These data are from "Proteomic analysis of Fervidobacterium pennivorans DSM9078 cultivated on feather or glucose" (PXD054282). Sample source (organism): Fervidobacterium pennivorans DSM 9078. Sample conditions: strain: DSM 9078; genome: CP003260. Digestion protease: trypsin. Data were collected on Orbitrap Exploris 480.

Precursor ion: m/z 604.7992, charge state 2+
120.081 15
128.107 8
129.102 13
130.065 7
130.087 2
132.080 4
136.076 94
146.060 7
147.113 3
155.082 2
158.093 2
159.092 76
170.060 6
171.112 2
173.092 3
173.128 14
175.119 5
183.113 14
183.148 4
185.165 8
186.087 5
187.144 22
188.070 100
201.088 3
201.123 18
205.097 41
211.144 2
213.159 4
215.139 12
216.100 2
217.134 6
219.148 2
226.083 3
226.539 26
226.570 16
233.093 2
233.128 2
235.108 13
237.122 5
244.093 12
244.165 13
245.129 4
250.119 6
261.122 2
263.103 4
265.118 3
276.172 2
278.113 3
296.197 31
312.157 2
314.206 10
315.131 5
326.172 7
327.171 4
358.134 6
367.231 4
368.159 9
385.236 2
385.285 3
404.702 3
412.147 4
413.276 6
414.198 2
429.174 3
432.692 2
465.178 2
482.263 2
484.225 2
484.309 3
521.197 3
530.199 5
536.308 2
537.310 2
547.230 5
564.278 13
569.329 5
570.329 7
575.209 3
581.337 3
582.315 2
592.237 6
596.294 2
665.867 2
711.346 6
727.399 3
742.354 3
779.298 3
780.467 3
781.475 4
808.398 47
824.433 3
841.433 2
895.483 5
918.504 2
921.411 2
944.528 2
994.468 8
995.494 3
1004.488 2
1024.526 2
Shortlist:
1. VTLVANENYW	0.99
Mass error: -2.9 ppm; Explained intensity: 39%; Species: Fervidobacterium pennivorans; Neutral mass: 1207.584 Da; Cleavage: one end was not made by the enzyme; Residues the ladder does not order: V1-T2, N6-E7
Fragment assignments:
y1 205.10
y2 368.16
b2 201.12
b3 314.21
b4 413.28
b5 484.31
b7 727.40
b8 841.43
b9 1004.49
y3-NH3 465.18
y6-NH3 779.30
b2-H2O 183.11
b3-H2O 296.20
b6-NH3 581.34
a2 173.13
precursor-NH3²⁺ 596.29
internal-ANE 315.13
internal-NEN 358.13
internal-VANE 414.20
internal-ANEN 429.17
internal-NENY 521.20
imm Y 136.08
imm W 159.09